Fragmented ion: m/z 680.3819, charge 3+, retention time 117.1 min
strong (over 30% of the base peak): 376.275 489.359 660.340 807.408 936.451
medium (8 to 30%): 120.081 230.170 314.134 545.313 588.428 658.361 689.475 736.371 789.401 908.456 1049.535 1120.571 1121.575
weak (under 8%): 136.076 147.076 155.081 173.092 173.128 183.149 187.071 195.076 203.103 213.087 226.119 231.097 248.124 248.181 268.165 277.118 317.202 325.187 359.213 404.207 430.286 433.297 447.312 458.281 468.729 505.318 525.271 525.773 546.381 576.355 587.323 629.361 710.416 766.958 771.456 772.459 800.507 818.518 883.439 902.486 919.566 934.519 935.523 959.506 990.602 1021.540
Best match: [+229.1629]-SIDDFELATETVLK[+229.1629]
Certainty: 99%
Mods: a TMT 6/10/11-plex tag on the N-terminus and a TMT 6/10/11-plex tag on K14
Formula: C86[13C]8H153N17[15N]2O30
Intensity explained: 78%
Bond coverage: 13 of 13
Order not shown by the fragments: none
Fragment assignments: F immonium at 120.081 | int. AT-H2O at 155.081 | int. AT at 173.092 | int. TE-CO at 203.103 | int. TE-H2O at 213.087 | cleaved tag at 230.170 | int. TE at 231.097 | int. FE at 277.118 | b1 at 317.202 | y1 at 376.275 | b2 at 430.286 | y2 at 489.359 | b3 at 545.313 | y3 at 588.428 | b4 at 660.340 | y4 at 689.475 | b5-H2O at 789.401 | y5-H2O at 800.507 | b5 at 807.408 | y5 at 818.518 | a6 at 908.456 | y6 at 919.566 | b6 at 936.451 | y7 at 990.602 | a7 at 1021.540 | b7 at 1049.535 | b8 at 1120.571 | b8+i at 1121.575

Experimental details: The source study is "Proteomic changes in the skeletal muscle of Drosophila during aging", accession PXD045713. In terms of species, the sample is from Drosophila melanogaster. For digestion, trypsin was used. MS instrument: Orbitrap Fusion | fragmentation: HCD.